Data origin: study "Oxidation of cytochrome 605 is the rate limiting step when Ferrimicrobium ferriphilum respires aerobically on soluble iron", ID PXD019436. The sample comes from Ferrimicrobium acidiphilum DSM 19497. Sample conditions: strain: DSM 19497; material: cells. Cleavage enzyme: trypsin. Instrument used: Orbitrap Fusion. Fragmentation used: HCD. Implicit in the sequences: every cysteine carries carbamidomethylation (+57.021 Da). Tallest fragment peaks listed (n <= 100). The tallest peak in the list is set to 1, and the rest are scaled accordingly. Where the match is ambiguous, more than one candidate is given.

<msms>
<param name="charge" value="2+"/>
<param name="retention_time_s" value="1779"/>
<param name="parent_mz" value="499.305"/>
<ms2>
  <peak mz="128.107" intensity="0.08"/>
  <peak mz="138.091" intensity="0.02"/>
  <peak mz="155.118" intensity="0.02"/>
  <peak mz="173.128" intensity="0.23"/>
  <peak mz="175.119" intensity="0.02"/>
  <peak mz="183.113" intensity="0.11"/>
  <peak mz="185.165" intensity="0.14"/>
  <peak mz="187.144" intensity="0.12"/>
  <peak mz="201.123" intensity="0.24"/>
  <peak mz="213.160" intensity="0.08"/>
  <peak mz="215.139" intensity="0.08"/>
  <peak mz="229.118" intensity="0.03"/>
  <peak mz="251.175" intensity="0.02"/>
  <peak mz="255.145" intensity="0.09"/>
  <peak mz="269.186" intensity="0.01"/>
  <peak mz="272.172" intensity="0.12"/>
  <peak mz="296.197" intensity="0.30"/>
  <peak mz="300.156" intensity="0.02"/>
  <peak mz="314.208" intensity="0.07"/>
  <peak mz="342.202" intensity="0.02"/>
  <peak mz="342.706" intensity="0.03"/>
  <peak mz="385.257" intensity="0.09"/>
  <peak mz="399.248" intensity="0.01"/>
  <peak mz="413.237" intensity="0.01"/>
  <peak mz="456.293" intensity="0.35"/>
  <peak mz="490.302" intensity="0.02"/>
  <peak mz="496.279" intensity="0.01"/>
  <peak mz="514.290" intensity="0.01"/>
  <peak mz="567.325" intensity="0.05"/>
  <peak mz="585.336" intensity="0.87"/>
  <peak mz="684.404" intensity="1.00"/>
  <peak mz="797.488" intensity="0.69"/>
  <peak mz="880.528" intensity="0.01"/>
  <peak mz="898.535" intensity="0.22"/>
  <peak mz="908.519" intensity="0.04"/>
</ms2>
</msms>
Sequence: VTIVEALPR (99%)
Modifications: none
Calculated monoisotopic mass: 996.5968 Da
Matched intensity: 96%
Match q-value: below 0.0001
Source protein: Dihydrolipoyl dehydrogenase (lpdG, A0A0D8FY79)
Protein positions: 198-206
Protein's organism: Ferrimicrobium acidiphilum
Order not shown by the fragments: none
Ions assigned: 173.128 is a2; 175.119 is y1; 183.113 is b2-H2O; 185.165 is internal IV-CO; 187.144 is internal TI-CO; 201.123 is b2; 213.160 is internal IV; 215.139 is internal TI; 229.118 is internal VE; 255.145 is y2-NH3; 272.172 is y2; 296.197 is b3-H2O; 300.156 is internal VEA; 314.208 is b3; 342.202 is internal IVE; 342.706 is y6 2+; 385.257 is y3; 399.248 is y7 2+; 413.237 is internal IVEA; 456.293 is y4; 490.302 is parent-H2O 2+; 567.325 is y5-H2O; 585.336 is y5; 684.404 is y6; 797.488 is y7; 880.528 is y8-H2O; 898.535 is y8